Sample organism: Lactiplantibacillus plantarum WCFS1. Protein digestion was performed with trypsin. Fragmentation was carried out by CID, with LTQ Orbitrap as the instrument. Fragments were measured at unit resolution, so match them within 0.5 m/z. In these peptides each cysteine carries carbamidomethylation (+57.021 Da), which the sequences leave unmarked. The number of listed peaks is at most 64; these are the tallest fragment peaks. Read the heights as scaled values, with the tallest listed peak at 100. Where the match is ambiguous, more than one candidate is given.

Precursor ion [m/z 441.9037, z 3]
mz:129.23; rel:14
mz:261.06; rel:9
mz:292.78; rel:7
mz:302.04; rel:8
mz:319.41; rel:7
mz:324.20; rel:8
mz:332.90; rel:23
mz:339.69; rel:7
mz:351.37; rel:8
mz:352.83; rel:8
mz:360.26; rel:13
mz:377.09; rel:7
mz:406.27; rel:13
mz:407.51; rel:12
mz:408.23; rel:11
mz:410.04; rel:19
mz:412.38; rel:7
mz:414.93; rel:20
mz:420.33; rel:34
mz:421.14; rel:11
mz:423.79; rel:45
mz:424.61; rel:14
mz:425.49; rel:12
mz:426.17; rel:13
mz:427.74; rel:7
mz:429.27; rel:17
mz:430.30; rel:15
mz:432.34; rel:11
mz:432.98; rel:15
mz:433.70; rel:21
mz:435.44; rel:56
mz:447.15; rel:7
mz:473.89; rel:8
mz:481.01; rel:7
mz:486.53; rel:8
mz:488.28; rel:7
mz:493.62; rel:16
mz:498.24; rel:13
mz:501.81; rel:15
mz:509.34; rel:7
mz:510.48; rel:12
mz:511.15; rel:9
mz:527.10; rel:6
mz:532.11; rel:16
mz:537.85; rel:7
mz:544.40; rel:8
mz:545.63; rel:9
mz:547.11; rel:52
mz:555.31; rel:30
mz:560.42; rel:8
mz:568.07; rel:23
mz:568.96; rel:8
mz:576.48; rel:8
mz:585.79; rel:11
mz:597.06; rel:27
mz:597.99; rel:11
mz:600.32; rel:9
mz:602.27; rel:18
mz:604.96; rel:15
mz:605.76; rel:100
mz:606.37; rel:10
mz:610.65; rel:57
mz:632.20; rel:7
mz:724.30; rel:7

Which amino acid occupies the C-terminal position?
Lysine (K).

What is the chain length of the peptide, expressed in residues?
Number of residues: 11.

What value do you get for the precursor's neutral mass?
That works out to 1322.689 Da: (m/z − 1.00728) × 3.

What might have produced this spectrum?
1) ITKSEYNQVNK	99%

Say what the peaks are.
261.06 → y2
302.04 → y5^2
360.26 → y3
412.38 → b4-18
473.89 → b8-18^2
488.28 → y4
555.31 → y9^2
602.27 → y5
605.76 → y10^2

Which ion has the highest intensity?
m/z: 605.76 | Ion: y10^2 | Description: the last 10 residues (TKSEYNQVNK), charge 2+

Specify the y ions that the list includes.
y2, y3, y4, y5, y9 and y10.